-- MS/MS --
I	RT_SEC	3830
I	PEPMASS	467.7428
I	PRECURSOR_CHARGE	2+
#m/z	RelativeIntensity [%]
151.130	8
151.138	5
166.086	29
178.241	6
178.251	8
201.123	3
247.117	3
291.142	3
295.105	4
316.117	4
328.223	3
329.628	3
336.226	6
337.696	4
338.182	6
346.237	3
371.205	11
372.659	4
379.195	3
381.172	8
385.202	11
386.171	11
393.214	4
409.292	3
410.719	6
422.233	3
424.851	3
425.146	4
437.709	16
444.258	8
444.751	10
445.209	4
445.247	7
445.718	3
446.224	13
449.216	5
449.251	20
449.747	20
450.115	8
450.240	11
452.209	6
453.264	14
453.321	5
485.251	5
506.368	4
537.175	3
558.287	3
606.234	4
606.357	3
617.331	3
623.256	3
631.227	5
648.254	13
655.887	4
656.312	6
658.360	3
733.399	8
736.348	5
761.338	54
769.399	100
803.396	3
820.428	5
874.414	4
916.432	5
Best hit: SHIFGGGLF, probability 0.99
Chemical formula: C45H63N11O11 | Error: +0.2 ppm | Bonds covered: 5 of 8 | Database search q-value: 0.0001 | Protein: DnaJ homolog subfamily A member 2 (DNAJA2, O60884) | Location: 89-97 | Species: Homo sapiens | Precursor neutral mass: 933.471 Da | Order taken from the database: S1-I3
Labelled peaks: 769.399 b8+; 166.086 y1+; 385.202 b8++; 338.182 b3+; 656.312 b7+; 485.251 b4+; 393.214 y4+; 291.142 b6-H2O++

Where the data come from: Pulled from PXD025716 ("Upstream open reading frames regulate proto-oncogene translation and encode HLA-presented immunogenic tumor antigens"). The specimen is from Homo sapiens. Sample conditions: material: CD34-enriched hematopoietic progenitor cells from mobilized blood; clinical group: benign (no hematological malignancy); extract: HLA class I peptides (W6/32 immunoaffinity); method: nano-LC-MS/MS, Orbitrap Fusion Lumos, CID, positive. The peptides were measured without protease digestion. Precursor fragmentation: CID.